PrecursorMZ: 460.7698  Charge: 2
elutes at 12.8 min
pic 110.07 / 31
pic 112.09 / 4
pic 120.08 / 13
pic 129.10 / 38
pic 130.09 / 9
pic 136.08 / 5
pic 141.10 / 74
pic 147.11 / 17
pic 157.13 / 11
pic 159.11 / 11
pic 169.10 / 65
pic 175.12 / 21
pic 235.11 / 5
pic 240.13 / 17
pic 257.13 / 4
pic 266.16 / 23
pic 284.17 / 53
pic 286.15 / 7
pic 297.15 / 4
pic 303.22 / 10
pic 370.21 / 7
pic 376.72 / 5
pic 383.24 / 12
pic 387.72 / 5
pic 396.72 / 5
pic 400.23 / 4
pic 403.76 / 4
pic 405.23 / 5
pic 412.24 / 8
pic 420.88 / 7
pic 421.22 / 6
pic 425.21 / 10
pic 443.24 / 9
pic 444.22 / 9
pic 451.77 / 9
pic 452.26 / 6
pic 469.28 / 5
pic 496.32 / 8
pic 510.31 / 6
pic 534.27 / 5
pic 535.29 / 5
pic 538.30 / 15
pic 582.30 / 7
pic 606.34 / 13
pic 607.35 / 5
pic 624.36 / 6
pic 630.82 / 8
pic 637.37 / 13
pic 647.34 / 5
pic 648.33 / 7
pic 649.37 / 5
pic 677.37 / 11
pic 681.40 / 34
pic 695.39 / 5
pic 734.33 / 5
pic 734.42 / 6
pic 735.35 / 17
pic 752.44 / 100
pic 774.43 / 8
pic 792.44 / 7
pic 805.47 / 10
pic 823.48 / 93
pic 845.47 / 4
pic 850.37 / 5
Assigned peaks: y1 +K 147.11, y2 +H 284.17, y3 +V 383.24, y4 +L 496.32, y6 +GQ 681.40, y7 +A 752.44, y7 2+ 376.72, y8 +A 823.48, y8 2+ 412.24, b2 +PA 169.10, b3 +A 240.13, b4 +G 297.15, b5 +Q 425.21, b6 +L 538.30, b7 +V 637.37, b8 +H 774.43, b8 2+ 387.72, y1-H2O 129.10, y1-NH3 130.09, y2-H2O 266.16, a2 141.10, a6 510.31, precursor-H2O 2+ 451.77, int(AGQ) 257.13, int(AGQL) 370.21, immonium H 110.07
ID: PAAGQLVHK
Estimated confidence: 0.99
Not ruled out: none close
Mods: none; Chemical formula: C41H69N13O11; Mass error: +1.2 ppm; Explained intensity: 70%; Bond coverage: 8 of 8; Source protein: Beta-galactosidase (Amuc_1686, B2UM60); Organism: Akkermansia muciniphila; Specificity: one end was not made by the enzyme; Order taken from the database: none

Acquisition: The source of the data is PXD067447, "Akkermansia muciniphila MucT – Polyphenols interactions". The sample material stems from Akkermansia muciniphila ATCC BAA-835. Sample details: strain: MucT (ATCC BAA-835); material: cells; medium: basal medium; treatment: vehicle control; time: 12 h. The proteins were cleaved with trypsin. The spectra come from Orbitrap Exploris 480, and fragmentation was by HCD.